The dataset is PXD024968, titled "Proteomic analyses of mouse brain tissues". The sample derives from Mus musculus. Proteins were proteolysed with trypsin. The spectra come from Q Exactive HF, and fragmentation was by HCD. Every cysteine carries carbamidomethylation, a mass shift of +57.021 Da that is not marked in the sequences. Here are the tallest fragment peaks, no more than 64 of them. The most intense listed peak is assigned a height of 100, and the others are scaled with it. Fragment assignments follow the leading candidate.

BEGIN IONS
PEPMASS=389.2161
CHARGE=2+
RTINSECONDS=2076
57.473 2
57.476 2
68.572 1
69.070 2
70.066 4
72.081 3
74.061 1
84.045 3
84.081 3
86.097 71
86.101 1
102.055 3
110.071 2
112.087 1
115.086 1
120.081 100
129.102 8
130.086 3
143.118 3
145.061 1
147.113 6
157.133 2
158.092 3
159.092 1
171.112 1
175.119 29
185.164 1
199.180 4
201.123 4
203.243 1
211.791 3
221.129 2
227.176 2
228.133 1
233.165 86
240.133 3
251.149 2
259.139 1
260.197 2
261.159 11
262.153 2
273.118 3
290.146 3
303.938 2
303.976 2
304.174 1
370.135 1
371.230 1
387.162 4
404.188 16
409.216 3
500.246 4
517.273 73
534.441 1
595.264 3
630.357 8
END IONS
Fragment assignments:
147.113,y1 +K
261.159,y2 +N
630.357,y6
290.146,b3 +FAA
404.188,b4 +N
517.273,b5 +I
129.102,y1-H2O
130.086,y1-NH3
387.162,b4-NH3
500.246,b5-NH3
262.153,a3
228.133,NI internal
84.081,immonium K-NH3
86.097,immonium L/I
120.081,immonium F
Sequence: FAANINK [tentative, 55%]; other [tentative, 45%]